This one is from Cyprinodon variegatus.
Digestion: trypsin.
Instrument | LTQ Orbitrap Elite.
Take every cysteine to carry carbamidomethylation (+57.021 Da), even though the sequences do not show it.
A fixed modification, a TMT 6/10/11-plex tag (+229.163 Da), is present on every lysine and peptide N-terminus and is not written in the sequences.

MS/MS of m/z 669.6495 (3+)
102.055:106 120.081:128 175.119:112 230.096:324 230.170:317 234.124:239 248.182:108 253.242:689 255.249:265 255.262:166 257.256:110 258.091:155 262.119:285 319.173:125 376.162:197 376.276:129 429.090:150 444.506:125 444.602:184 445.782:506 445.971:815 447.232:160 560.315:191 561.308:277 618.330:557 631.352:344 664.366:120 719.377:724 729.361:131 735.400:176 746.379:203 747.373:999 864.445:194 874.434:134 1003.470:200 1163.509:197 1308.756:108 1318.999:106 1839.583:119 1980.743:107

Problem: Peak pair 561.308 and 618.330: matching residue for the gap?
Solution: The spacing of 57.022 matches glycine (G), whose residue mass is 57.021.

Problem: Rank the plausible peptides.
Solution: TTEGEPCEQDALQSGR (firm, 99%)

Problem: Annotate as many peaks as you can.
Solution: 102.055 is Imm-E | 175.119 is y1 | 230.170 is tag ion | 319.173 is y3 | 447.232 is y4 | 560.315 is y5 | 561.308 is b3 | 618.330 is b4 | 631.352 is y6 | 719.377 is a5 | 729.361 is b5-H2O | 746.379 is y7 | 747.373 is b5 | 874.434 is y8 | 1163.509 is y10